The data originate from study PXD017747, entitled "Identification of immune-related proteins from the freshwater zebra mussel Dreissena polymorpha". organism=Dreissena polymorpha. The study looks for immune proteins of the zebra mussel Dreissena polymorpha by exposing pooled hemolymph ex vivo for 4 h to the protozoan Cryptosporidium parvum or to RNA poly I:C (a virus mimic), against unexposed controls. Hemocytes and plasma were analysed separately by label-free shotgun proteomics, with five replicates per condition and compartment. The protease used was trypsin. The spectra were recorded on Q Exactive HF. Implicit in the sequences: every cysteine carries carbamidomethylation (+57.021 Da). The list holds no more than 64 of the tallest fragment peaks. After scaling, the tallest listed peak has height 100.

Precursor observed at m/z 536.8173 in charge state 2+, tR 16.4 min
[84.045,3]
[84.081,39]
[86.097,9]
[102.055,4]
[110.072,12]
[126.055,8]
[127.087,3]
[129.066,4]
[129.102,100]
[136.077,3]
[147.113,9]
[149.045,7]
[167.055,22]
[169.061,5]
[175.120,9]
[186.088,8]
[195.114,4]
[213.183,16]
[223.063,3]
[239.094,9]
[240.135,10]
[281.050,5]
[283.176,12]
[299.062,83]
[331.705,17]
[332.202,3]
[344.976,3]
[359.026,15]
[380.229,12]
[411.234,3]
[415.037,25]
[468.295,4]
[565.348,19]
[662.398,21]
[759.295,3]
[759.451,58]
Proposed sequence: GQKPPPPPVR
Confidence: 99%
Competing matches: -
Modifications: none; Chemical formula: C49H81N15O12; Calculated mass: 1071.6189 Da; Intensity explained: 37%; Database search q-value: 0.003; Protein match: protein-tyrosine-phosphatase (DPMN_179761, A0A9D4EEL6); Position in protein: 333-342; Taxon: Dreissena polymorpha; Order not shown by the fragments: G1-Q2, P7-V9
Peak identities:
imm(Q-NH3) 84.045
imm(K-NH3) 84.081
b2-NH3 169.061
y1 175.120
b2 186.088
y5²⁺ 283.176
y6²⁺ 331.705
y7²⁺ 380.229
b4 411.234
y4 468.295
y5 565.348
y6 662.398
y7 759.451